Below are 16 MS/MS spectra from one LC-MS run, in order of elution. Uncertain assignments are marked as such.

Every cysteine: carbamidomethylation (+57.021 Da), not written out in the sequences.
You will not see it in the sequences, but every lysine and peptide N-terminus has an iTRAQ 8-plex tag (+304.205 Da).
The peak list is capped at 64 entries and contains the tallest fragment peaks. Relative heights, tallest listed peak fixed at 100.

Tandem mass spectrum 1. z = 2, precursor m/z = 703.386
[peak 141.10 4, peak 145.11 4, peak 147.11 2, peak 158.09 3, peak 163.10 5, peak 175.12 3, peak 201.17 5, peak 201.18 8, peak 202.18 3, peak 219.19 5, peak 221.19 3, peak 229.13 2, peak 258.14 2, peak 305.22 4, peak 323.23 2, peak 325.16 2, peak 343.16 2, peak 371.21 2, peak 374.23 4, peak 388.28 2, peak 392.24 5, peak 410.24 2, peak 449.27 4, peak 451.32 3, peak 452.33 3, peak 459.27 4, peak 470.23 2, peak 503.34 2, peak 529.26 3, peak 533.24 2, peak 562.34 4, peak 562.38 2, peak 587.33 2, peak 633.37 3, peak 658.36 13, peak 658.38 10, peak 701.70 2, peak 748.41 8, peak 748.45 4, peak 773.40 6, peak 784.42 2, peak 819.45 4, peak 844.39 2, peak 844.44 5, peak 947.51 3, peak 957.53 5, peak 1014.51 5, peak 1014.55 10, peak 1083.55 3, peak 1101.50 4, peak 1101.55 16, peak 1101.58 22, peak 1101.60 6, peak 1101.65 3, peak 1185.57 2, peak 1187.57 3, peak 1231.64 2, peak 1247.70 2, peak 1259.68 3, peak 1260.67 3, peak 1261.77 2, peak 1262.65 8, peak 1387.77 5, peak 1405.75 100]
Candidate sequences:
  SGLADAQAAAAR (almost certain)
PTMs: only the fixed ones
Chemical formula: C51[13C]7H100N19[15N]O20
Annotation:
175.12,y1
459.27,y5
587.33,y6
658.36,y7
773.40,y8
844.44,y9
957.53,y10
1014.55,y11
392.24,b1
449.27,b2
748.41,b5
819.45,b6
947.51,b7
1231.64,b11
229.13,y2-NH3
371.21,y4-NH3

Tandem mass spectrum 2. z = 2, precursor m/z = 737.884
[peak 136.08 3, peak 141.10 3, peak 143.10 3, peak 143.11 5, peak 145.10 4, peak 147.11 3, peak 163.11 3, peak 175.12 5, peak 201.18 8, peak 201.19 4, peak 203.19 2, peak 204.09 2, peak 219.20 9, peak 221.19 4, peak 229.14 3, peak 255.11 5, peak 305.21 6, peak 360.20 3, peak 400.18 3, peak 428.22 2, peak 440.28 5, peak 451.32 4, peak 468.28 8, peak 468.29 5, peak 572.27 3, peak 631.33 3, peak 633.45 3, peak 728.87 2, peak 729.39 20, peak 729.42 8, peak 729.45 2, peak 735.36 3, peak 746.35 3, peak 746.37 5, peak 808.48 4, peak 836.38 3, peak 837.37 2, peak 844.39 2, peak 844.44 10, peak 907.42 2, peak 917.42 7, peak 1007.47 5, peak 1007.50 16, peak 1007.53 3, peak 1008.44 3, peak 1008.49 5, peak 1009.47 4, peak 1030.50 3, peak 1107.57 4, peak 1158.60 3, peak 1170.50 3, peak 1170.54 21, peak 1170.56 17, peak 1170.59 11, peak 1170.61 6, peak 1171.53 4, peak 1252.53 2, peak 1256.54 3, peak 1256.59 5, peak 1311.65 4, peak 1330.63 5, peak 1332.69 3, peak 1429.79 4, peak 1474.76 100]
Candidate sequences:
  YYDGNLQAAR (almost certain)
PTMs: only the fixed ones
Chemical formula: C58[13C]7H99N18[15N]O20
Annotation:
175.12,y1
729.39,y7
844.44,y8
1007.50,y9
468.28,b1
631.33,b2
746.37,b3
917.42,b5
1030.50,b6
428.22,y4-NH3
440.28,a1
728.87,prec-H2O^2
1474.76,prec
400.18,int. DGNL
136.08,imm Y
305.21,tag ion

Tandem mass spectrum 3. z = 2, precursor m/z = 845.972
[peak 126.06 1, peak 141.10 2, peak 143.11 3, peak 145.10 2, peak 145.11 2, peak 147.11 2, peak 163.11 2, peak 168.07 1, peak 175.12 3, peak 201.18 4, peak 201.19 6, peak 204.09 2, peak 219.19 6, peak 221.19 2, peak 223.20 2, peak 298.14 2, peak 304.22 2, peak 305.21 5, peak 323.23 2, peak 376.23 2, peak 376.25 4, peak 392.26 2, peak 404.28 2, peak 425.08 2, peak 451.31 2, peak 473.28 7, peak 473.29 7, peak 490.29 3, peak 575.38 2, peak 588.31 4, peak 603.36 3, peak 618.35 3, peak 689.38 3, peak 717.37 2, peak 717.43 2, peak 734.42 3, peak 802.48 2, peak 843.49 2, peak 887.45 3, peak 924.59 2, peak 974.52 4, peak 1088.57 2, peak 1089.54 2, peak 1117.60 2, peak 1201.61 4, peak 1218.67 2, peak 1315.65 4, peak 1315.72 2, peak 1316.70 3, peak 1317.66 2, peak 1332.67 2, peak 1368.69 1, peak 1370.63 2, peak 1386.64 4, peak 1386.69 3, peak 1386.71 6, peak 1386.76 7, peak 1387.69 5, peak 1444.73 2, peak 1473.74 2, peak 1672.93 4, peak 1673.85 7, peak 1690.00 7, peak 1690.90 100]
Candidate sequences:
  ANLNSGIEDNLAR (highly likely)
PTMs: only the fixed ones
Chemical formula: C63[13C]7H119N22[15N]O25
Annotation:
175.12,y1
473.29,y4
588.31,y5
887.45,y8
1201.61,y11
1315.65,y12
376.25,b1
490.29,b2
1332.67,b10
473.28,b2-NH3
575.38,a3
1690.90,prec
305.21,tag ion

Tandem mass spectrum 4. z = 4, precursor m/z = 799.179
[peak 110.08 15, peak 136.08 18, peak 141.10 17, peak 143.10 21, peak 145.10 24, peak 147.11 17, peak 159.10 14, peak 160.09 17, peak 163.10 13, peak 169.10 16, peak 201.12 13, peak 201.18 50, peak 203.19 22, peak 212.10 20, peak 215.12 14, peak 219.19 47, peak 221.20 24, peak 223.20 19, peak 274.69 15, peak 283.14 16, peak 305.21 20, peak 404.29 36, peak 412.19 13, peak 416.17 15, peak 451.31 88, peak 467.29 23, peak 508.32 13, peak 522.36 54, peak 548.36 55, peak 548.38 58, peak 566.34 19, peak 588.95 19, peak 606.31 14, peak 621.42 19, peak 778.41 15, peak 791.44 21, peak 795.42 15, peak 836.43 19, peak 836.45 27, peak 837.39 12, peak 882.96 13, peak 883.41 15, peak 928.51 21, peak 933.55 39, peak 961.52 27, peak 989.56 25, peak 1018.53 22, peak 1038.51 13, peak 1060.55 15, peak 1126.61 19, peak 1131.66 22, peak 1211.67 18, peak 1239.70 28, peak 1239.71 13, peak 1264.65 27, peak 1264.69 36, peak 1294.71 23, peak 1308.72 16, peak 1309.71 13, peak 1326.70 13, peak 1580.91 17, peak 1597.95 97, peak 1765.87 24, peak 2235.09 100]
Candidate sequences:
  DRNLWHLSHEGDILEDPANEPK (highly likely)
PTMs: only the fixed ones
Chemical formula: C126[13C]14H217N39[15N]2O44
Annotation:
451.31,y1
548.36,y2
274.69,y2^2
989.56,b5
1126.61,b6
1239.70,b7
1326.70,b8
882.96,b12^2
588.95,b12^3
1060.55,b15^2
2235.09,b16
1308.72,b8-H2O
1309.71,b8-NH3
283.14,int. PAN
305.21,tag ion

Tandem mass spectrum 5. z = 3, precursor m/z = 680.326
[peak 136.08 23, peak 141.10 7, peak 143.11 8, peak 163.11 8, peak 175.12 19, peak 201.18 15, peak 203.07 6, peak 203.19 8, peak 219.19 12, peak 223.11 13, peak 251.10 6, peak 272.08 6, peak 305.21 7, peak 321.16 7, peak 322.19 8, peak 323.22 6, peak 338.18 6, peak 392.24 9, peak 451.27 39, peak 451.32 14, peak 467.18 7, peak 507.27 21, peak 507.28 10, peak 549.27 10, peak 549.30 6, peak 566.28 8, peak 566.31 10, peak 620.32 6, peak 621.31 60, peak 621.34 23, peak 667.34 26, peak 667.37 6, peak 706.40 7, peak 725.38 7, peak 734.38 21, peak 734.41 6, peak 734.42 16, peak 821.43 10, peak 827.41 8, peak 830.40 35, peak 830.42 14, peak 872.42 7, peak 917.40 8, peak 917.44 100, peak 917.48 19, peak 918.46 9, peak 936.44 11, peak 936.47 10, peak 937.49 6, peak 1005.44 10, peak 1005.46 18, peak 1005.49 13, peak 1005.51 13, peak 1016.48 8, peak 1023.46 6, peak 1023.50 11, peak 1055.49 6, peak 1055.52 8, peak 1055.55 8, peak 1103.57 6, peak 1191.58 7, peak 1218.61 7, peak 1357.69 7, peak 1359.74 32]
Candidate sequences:
  SDNLSDSVSYTDIYR (almost certain)
PTMs: only the fixed ones
Chemical formula: C80[13C]7H135N22[15N]O33
Annotation:
175.12,y1
338.18,y2
451.27,y3
566.28,y4
667.34,y5
830.40,y6
917.44,y7
392.24,b1
507.27,b2
621.31,b3
734.41,b4
821.43,b5
936.47,b6
1023.50,b7
321.16,y2-NH3
549.27,y4-NH3
918.46,b6-H2O
1005.49,b7-H2O
1191.58,b9-H2O
706.40,a4
203.07,int. SD
251.10,int. SY
136.08,imm Y

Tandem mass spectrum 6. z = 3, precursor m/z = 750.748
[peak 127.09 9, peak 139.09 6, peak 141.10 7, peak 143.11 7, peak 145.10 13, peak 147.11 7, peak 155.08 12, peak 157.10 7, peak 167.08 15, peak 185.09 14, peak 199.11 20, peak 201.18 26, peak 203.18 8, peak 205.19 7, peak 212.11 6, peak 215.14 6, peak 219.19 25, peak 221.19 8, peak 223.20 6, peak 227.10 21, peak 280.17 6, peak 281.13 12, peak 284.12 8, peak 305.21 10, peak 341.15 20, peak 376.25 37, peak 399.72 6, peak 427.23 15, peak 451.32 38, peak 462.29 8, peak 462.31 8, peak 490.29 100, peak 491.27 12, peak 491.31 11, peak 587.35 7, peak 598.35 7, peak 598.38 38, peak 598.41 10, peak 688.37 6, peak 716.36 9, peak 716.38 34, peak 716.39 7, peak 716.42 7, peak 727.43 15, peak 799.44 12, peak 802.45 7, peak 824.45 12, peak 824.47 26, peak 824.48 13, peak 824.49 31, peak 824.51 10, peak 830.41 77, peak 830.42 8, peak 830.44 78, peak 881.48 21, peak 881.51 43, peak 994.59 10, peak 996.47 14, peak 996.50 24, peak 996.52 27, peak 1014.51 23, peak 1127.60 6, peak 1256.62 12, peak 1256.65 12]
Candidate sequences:
  ANPENPSIELGPEFK (almost certain)
PTMs: only the fixed ones
Chemical formula: C87[13C]14H160N24[15N]2O31
Annotation:
451.32,y1
598.38,y2
727.43,y3
824.48,y4
881.51,y5
994.59,y6
376.25,b1
490.29,b2
587.35,b3
716.38,b4
830.42,b5
1014.51,b7
1127.60,b8
1256.65,b9
996.50,b7-H2O
284.12,int. GPE
341.15,int. NPE
305.21,tag ion

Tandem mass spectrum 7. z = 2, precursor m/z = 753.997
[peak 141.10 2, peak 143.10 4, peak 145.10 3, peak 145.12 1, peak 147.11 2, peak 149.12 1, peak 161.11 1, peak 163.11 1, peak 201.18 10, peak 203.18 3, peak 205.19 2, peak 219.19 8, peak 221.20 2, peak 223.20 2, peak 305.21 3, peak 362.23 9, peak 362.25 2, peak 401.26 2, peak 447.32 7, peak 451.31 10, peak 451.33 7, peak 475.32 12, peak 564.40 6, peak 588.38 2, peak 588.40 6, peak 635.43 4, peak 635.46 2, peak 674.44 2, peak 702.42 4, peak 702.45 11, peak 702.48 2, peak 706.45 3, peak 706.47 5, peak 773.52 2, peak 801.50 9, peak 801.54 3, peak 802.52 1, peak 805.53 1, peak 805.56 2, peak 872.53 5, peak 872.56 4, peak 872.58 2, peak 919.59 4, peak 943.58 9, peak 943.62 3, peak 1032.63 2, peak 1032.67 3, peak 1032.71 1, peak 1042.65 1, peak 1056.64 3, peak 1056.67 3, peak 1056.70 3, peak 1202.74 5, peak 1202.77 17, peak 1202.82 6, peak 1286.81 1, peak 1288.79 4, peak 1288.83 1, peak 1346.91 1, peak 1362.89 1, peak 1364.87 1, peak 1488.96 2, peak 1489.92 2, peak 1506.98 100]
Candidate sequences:
  GILNVAAIK (almost certain)
PTMs: only the fixed ones
Chemical formula: C55[13C]14H123N17[15N]2O17
Annotation:
451.31,y1
564.40,y2
635.43,y3
706.47,y4
805.56,y5
919.59,y6
1032.67,y7
362.23,b1
475.32,b2
588.40,b3
702.45,b4
801.50,b5
872.56,b6
943.58,b7
1056.67,b8
447.32,a2
674.44,a4
773.52,a5
1506.98,prec
305.21,tag ion

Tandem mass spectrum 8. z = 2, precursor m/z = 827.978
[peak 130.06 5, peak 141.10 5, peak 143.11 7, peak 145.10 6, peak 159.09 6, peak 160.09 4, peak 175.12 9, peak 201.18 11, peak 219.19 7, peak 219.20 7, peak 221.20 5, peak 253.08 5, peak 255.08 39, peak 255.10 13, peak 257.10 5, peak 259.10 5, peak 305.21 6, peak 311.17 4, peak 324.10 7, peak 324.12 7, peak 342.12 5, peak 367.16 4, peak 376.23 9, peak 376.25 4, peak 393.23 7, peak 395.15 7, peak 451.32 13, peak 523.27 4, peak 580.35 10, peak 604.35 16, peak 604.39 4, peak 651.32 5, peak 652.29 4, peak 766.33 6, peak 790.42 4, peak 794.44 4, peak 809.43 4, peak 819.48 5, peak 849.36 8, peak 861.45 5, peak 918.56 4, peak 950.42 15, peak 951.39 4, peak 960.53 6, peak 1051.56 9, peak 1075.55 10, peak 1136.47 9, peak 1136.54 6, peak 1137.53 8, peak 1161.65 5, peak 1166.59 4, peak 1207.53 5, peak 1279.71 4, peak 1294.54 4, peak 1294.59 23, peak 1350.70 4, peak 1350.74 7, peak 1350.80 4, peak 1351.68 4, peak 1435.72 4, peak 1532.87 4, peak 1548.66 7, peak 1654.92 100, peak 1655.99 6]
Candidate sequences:
  ALDWAVDEK (highly likely)
PTMs: only the fixed ones
Chemical formula: C61[13C]14H119N17[15N]2O22
Annotation:
451.32,y1
580.35,y2
794.44,y4
1051.56,y6
1166.59,y7
376.25,b1
604.35,b3
790.42,b4
960.53,b6
1075.55,b7
159.09,imm W
305.21,tag ion

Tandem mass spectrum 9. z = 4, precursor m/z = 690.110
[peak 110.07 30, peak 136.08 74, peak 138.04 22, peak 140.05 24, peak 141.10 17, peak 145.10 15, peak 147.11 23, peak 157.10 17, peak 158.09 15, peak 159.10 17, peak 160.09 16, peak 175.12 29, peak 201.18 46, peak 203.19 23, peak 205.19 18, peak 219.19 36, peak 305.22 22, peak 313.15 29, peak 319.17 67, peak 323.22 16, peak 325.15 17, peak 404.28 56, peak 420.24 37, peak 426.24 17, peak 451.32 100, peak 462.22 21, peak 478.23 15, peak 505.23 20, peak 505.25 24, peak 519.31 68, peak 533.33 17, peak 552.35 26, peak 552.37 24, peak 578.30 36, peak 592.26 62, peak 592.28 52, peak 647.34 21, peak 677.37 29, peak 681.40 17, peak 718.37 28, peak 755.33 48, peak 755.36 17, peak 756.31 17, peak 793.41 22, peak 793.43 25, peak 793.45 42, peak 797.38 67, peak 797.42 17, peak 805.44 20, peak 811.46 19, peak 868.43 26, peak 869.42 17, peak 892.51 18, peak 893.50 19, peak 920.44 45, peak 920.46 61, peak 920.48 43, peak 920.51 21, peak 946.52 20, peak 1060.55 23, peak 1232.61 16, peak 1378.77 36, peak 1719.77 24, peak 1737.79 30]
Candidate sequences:
  DGTVQDPSQIPSASFLEETK (highly likely)
PTMs: only the fixed ones
Chemical formula: C106[13C]14H193N29[15N]2O42
Species: Arachis hypogaea
Annotation:
451.32,y1
552.37,y2
681.40,y3
420.24,b1
578.30,b3
677.37,b4
805.44,b5
920.46,b6
1232.61,b9
793.43,y4-NH3

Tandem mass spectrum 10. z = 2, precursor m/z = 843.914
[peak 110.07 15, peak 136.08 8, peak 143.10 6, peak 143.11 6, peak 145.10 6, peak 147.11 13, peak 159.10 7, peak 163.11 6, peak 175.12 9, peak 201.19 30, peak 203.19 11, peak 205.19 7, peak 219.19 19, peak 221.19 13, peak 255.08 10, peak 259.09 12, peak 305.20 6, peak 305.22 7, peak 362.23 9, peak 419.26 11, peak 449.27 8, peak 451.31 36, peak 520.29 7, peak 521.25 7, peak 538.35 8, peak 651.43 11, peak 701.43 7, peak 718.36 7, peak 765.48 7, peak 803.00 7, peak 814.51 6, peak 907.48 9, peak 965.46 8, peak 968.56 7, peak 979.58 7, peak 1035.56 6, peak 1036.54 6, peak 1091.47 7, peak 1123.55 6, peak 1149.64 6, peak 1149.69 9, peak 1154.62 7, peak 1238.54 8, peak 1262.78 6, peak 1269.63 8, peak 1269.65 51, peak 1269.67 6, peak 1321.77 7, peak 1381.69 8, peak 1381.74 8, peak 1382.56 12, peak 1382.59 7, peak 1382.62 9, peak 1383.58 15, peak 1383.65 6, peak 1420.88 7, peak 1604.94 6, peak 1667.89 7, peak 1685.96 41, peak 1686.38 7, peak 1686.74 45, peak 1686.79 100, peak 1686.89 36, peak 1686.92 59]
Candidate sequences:
  GSFYFMEMNTR (highly likely)
PTMs: only the fixed ones
Chemical formula: C68[13C]7H111N18[15N]O21S2
Annotation:
175.12,y1
521.25,y4
1091.47,y8
1238.54,y9
362.23,b1
449.27,b2
136.08,imm Y

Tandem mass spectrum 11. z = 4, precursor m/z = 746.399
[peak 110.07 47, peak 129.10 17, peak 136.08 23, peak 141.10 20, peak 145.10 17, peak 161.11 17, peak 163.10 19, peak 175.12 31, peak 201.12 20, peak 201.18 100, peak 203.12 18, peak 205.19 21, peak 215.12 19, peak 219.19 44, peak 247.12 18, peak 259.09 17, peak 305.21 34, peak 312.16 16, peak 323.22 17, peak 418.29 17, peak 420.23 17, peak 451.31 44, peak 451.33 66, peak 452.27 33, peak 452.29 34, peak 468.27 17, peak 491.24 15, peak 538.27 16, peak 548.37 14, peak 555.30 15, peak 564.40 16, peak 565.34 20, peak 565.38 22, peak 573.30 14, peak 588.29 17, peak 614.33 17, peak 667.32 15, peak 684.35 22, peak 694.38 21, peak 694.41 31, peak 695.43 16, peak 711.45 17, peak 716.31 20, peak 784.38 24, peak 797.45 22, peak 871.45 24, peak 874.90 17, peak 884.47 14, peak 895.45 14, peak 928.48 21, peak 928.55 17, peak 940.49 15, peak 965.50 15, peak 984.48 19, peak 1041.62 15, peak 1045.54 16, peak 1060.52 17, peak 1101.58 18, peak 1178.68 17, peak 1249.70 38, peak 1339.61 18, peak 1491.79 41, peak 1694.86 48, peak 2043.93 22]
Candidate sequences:
  FIEPHIHAMAENFSDVEFIK (highly likely)
PTMs: only the fixed ones
Chemical formula: C124[13C]14H208N32[15N]2O37S
Species: Arachis hypogaea
Annotation:
451.33,y1
564.40,y2
452.29,b1
694.41,b3
1041.62,b6
1178.68,b7
1249.70,b8
1694.86,b12
1491.79,prec^2
110.07,imm H

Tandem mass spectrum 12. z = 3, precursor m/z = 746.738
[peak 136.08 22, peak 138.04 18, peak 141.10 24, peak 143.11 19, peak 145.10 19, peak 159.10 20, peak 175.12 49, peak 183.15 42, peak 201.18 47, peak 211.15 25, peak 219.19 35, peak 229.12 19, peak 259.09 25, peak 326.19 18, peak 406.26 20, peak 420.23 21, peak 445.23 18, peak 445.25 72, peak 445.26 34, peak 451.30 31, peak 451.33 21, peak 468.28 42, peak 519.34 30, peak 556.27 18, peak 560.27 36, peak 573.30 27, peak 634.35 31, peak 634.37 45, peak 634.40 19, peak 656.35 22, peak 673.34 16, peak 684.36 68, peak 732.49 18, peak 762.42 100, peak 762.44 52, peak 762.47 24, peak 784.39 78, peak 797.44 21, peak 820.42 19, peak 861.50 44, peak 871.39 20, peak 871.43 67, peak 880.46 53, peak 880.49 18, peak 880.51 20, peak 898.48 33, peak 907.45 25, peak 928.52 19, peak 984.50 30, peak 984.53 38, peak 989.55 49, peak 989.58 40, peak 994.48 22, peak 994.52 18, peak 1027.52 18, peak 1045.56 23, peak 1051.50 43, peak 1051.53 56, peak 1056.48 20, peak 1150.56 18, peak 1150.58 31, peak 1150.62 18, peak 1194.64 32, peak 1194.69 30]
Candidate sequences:
  TIDQVQVVGSSFLDAAQR (almost certain)
PTMs: only the fixed ones
Chemical formula: C90[13C]7H160N27[15N]O32
Annotation:
175.12,y1
445.25,y4
560.27,y5
820.42,y7
907.45,y8
994.48,y9
1051.53,y10
1150.58,y11
406.26,b1
519.34,b2
634.37,b3
762.42,b4
861.50,b5
989.55,b6
445.23,y8-H2O^2
Looks chimeric with: YSEITFPILSPNPATER [z=3] - y7 784.39, y8 871.43, b5 898.48, y9 984.50, y11 1194.64

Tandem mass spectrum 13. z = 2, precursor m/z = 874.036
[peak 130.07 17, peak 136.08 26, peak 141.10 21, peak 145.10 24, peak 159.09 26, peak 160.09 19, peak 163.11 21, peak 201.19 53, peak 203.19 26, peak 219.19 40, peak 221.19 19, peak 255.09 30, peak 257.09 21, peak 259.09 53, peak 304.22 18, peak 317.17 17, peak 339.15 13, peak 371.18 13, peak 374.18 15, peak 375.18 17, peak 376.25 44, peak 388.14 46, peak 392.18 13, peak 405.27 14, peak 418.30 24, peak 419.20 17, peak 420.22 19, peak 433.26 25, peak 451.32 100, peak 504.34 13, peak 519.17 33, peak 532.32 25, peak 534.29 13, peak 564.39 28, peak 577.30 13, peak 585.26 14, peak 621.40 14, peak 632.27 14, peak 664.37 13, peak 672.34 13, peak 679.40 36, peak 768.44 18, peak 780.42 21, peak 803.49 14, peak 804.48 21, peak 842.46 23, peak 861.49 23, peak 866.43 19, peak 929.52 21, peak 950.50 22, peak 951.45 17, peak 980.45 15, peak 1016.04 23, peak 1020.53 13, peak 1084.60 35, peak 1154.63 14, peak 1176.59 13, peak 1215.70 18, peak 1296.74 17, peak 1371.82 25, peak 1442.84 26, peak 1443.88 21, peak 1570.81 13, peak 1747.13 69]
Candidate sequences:
  AGVFYLEVLK (almost certain)
PTMs: only the fixed ones
Chemical formula: C70[13C]14H135N17[15N]2O20
Annotation:
451.32,y1
564.39,y2
1215.70,y7
1371.82,y9
376.25,b1
433.26,b2
679.40,b4
842.46,b5
1084.60,b7
1296.74,b9
405.27,a2
504.34,a3

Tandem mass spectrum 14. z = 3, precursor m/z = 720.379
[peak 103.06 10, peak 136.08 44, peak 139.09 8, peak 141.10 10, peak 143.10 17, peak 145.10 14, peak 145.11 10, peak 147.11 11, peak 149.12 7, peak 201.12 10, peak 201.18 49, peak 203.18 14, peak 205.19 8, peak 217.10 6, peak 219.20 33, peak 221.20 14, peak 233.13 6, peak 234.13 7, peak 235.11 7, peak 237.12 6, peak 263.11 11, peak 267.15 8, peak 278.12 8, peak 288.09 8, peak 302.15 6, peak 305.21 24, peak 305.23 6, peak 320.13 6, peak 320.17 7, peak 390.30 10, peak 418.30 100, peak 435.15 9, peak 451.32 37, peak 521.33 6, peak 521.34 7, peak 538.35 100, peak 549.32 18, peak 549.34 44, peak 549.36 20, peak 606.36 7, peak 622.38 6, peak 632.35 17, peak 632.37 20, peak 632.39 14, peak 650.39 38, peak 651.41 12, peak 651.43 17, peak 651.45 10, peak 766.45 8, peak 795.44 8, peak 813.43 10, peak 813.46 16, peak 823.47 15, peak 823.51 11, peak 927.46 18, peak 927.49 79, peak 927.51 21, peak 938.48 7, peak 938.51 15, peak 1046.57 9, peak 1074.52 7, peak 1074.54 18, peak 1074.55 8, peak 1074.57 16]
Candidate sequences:
  LMTYNFFDGDISK (almost certain)
PTMs: only the fixed ones
Chemical formula: C85[13C]14H151N21[15N]2O28S
Species: Arachis hypogaea
Annotation:
451.32,y1
538.35,y2
651.43,y3
766.45,y4
823.47,y5
938.51,y6
418.30,b1
549.34,b2
650.39,b3
813.46,b4
927.49,b5
1074.57,b6
521.33,y2-NH3
632.37,b3-H2O
795.44,b4-H2O
390.30,a1
521.34,a2
1046.57,a6
201.12,int. IS
435.15,int. FDGD
136.08,imm Y
305.21,tag ion

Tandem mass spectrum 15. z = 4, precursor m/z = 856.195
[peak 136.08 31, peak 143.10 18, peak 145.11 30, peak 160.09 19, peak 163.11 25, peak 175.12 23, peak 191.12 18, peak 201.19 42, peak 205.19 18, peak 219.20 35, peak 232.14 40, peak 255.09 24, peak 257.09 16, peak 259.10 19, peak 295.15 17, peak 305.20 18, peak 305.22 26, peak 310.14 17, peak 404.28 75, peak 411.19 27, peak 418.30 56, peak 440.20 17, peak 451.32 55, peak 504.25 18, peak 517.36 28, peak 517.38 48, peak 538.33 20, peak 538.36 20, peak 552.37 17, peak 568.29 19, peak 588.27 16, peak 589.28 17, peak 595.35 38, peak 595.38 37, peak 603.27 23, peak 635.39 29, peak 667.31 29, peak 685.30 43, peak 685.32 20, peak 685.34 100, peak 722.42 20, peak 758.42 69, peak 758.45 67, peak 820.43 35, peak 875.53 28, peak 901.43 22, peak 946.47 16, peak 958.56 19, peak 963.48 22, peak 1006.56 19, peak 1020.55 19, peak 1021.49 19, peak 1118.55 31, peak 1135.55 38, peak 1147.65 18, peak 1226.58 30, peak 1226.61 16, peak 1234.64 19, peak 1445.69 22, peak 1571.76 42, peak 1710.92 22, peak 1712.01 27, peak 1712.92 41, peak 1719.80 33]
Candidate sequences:
  ISSNNSNNVGDGLAFFIAAPETTIPPGSNGR (about even)
Annotation:
232.14,y2
418.30,b1
820.43,b5
1135.55,b8
1234.64,b9
667.31,y7-NH3
1118.55,b8-NH3
1445.69,b12-H2O

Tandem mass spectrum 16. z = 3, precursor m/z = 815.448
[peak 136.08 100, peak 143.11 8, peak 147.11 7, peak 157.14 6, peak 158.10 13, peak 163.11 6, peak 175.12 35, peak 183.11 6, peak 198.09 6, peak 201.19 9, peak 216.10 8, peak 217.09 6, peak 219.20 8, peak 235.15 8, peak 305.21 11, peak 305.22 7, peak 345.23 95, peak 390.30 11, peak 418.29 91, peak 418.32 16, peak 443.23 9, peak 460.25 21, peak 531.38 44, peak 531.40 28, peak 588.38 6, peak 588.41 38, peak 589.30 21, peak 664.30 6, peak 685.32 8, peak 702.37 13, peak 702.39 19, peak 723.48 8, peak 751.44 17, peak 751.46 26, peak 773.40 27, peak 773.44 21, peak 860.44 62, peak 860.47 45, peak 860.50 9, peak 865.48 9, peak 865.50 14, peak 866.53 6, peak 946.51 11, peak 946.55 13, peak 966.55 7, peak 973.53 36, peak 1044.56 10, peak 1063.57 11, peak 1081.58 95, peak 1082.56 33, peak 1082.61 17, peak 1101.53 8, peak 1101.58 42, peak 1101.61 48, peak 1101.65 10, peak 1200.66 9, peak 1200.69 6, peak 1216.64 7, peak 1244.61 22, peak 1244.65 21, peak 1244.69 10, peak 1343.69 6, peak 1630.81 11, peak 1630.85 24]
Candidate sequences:
  LIGYNTDYVGAISAIEDGLR (almost certain)
PTMs: only the fixed ones
Chemical formula: C102[13C]7H174N27[15N]O35
Annotation:
175.12,y1
345.23,y3
460.25,y4
589.30,y5
702.39,y6
773.40,y7
860.44,y8
973.53,y9
1044.56,y10
1101.58,y11
1200.66,y12
418.29,b1
531.38,b2
588.41,b3
751.46,b4
865.50,b5
966.55,b6
1081.58,b7
1244.65,b8
1343.69,b9
443.23,y4-NH3
1063.57,b7-H2O
390.30,a1
216.10,int. NT
136.08,imm Y

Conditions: The sample under study is from Arachis hypogaea. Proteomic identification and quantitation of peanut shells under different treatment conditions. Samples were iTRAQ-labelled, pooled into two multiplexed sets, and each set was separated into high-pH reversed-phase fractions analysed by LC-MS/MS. Sample details: run type: fraction series; material: shell; extract: high-pH reversed-phase peptide fraction; itraq channels: mixed treatment conditions. The peptides come from proteins digested with trypsin. Instrument of acquisition: TripleTOF 5600.